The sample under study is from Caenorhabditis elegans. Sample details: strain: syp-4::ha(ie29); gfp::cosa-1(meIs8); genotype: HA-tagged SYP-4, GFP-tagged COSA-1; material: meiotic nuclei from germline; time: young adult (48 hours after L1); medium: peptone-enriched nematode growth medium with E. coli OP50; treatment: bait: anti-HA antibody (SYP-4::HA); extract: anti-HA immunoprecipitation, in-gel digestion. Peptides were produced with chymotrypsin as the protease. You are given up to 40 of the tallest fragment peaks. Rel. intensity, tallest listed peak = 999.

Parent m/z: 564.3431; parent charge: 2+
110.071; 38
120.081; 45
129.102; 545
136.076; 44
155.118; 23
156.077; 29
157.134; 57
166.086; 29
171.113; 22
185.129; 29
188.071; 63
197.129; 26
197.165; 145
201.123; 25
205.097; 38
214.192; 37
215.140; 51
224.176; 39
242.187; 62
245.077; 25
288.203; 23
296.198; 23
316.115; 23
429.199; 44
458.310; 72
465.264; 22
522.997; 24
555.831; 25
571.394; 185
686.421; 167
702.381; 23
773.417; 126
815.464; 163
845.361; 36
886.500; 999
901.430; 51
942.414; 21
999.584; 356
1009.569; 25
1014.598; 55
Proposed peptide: KIAEDIVARL
Match probability: 0.99
Next best: none
Calculated mass: 1126.6710 Da
Backbone bonds with an ion: 7 of 9
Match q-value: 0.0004
Organism: Caenorhabditis elegans
Neutral mass: 1126.672 Da
Order not shown by the fragments: V7-A8, R9-L10
What each peak is: internal IA-CO = 157.134; internal VA = 171.113; internal IA = 185.129; a(2)+ = 214.192; b(2)-H2O+ = 224.176; b(2)+ = 242.187; internal ED = 245.077; y(2)+ = 288.203; b(3)-NH3+ = 296.198; internal AED = 316.115; internal IAED = 429.199; y(4)+ = 458.310; precursor-NH3++ = 555.831; y(5)+ = 571.394; y(6)+ = 686.421; y(7)+ = 815.464; y(8)+ = 886.500; y(9)+ = 999.584